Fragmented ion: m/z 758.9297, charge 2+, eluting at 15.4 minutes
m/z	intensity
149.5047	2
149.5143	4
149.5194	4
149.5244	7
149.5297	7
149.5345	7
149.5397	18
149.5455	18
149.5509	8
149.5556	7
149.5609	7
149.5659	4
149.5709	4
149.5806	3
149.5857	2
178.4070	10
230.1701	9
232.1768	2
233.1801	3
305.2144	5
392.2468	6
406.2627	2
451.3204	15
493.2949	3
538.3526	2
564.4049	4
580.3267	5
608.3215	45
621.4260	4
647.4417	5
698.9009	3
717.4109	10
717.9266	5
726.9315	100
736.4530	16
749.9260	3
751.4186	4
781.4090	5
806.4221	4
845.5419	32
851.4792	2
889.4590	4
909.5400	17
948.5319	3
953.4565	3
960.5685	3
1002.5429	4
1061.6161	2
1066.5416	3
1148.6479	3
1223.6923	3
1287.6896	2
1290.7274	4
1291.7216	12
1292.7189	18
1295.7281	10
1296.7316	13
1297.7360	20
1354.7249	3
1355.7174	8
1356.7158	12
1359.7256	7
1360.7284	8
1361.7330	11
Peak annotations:
451.3204: y1+ +K[TMTpro]
564.4049: y2+ +I
909.5400: y5+ +PTM[Oxidation]
392.2468: b1+ +[TMTpro]-S
493.2949: b2+ +T
608.3215: b3+ +D
806.4221: b5+ +PT
953.4565: b6+ +M[Oxidation]
1066.5416: b7+ +I
647.4417: y3-CH4SO+
845.5419: y5-CH4SO+
960.5685: y6-CH4SO+
1061.6161: y7-CH4SO+
889.4590: b6-CH4SO+
1002.5429: b7-CH4SO+
580.3267: a3+
726.9315: precursor-CH4SO++
749.9260: precursor-H2O++
305.2144: tag ion
Proposed peptide: [TMTpro]-STDPTM[Oxidation]IK[TMTpro]
Confidence in the match: 99%
Modifications: a TMTpro tag on the N-terminus, oxidation on M6 and a TMTpro tag on K8
Molecular formula: C53[13C]14H115N11[15N]4O21S
Monoisotopic mass: 1515.8464 Da
Precursor mass error: -1.0 ppm
Bond coverage: 6 of 7
Organism: Homo sapiens
Stretches of unproven order: P4-T5

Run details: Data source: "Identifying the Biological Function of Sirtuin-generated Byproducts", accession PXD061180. The sample under study is from Homo sapiens. Recorded for this sample: strain: HCT116; material: cell lysate; extract: soluble fraction after 48-58 °C heat gradient; multiplexed treatments: water control, O-acetyl-ADP-ribose, ADP-ribose, nicotinamide, NAD, AMP (1 mM each). Protease: trypsin. Acquired on Orbitrap Fusion Lumos with HCD.